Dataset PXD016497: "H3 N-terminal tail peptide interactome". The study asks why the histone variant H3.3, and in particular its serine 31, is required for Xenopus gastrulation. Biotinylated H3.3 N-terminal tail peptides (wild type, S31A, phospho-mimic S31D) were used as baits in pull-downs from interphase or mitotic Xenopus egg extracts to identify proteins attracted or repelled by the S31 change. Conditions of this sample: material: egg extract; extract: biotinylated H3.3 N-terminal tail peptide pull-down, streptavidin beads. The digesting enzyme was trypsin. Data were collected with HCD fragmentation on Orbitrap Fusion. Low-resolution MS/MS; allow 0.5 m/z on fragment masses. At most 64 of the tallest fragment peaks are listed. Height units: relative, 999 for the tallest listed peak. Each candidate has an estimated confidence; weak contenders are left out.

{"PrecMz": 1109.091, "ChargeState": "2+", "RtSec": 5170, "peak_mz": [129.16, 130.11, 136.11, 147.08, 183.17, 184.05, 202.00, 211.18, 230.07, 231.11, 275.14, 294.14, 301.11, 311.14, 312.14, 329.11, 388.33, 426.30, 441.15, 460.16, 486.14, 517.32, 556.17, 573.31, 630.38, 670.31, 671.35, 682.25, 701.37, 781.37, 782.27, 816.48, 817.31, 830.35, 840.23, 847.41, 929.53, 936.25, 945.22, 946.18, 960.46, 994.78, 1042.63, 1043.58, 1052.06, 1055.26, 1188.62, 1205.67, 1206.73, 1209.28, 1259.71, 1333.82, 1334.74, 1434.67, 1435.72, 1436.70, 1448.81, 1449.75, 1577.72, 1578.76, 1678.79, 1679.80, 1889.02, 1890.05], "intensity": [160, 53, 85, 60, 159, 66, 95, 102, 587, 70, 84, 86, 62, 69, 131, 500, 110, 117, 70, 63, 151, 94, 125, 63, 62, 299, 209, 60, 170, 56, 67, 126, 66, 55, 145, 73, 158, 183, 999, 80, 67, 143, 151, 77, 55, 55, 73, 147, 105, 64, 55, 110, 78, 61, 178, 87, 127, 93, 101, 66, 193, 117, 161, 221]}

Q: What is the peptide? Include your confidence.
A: NDVPITEDQYLLDALELKK (0.99)

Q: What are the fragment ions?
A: [(945.22, "y16 2+"), (230.07, "b2"), (329.11, "b3"), (1890.05, "y16 isotope"), (1678.79, "y14"), (701.37, "y6"), (1889.02, "y16"), (129.16, "y1-H2O"), (929.53, "y8"), (1042.63, "y9"), (1205.67, "y10"), (840.23, "y14 2+"), (994.78, "y17 2+"), (312.14, "b3-NH3"), (1448.81, "y12"), (816.48, "y7"), (1679.80, "y14 isotope"), (426.30, "b4"), (1333.82, "y11"), (388.33, "y3"), (1206.73, "y10 isotope"), (1577.72, "y13"), (202.00, "a2"), (517.32, "y4"), (1449.75, "y12 isotope"), (136.11, "imm(Y)"), (275.14, "y2"), (1334.74, "y11 isotope"), (1043.58, "y9 isotope"), (1188.62, "y10-NH3"), (311.14, "b3-H2O"), (1578.76, "y13 isotope"), (817.31, "y7 isotope"), (301.11, "a3"), (630.38, "y5"), (147.08, "y1"), (1052.06, "y18 2+")]